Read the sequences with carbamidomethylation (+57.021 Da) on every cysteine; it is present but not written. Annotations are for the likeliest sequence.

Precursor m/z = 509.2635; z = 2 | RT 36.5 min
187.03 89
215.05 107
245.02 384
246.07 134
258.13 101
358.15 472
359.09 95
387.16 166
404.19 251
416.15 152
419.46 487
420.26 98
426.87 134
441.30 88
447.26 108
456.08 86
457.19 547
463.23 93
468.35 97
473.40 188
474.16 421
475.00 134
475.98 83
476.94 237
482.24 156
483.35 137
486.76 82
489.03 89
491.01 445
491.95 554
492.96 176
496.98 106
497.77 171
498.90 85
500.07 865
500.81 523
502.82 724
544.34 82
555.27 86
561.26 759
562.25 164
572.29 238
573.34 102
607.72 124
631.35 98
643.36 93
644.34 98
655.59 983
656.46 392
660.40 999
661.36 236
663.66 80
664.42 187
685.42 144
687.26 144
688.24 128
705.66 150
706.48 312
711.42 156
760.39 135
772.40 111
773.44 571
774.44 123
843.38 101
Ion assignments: 474.16 = y4; 561.26 = y5 +S; 660.40 = y6 +V; 773.44 = y7 +I; 387.16 = y7²⁺; 245.02 = b2 +DE; 358.15 = b3 +I; 457.19 = b4 +V; 772.40 = b7 +SEV; 843.38 = b8 +A; 643.36 = y6-NH3; 500.07 = parent-H2O²⁺; 359.09 = b3 isotope; 475.00 = y4 isotope; 562.25 = y5 isotope; 661.36 = y6 isotope; 774.44 = y7 isotope
Putative peptide: DEIVSEVAR [99%]
Backbone bonds with an ion: 6 of 8 | Measured neutral mass: 1016.512 Da | Residues the ladder does not order: D1-E2, E6-V7

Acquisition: Only two runs are present: one labelled as a control and one labelled 'PDSSalt', probably a salt treatment or a different sample type. Protease for the digest: trypsin. Fragmented using CID. Fragment m/z values are accurate only to about 0.5.